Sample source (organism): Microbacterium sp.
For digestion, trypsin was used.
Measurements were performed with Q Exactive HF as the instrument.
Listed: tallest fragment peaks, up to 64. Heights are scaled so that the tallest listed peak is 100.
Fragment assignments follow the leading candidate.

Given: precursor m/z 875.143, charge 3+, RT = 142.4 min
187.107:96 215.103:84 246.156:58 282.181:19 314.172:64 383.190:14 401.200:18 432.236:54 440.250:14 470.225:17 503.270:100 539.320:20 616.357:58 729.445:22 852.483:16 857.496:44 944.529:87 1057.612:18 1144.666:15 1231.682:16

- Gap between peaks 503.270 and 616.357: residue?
  The spacing comes out at 113.087. That corresponds to leucine or isoleucine (L/I), residue mass 113.084.

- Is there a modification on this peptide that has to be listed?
  No modifications to list.

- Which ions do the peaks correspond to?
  {"246.156": "y2 +AR", "432.236": "y3 +W", "503.270": "y4 +A", "616.357": "y5 +I", "729.445": "y6 +L", "857.496": "y7 +Q", "944.529": "y8 +S", "1057.612": "y9 +I", "1144.666": "y10 +S", "1231.682": "y11 +S", "215.103": "b2 +DV", "314.172": "b3 +V", "401.200": "b4 +S", "852.483": "b9", "383.190": "b4-H2O", "187.107": "a2", "282.181": "internal PLA", "539.320": "internal PLAAVS"}

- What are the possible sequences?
  - DVVSPLAAVSPVADASSISQLIAWAR: 99%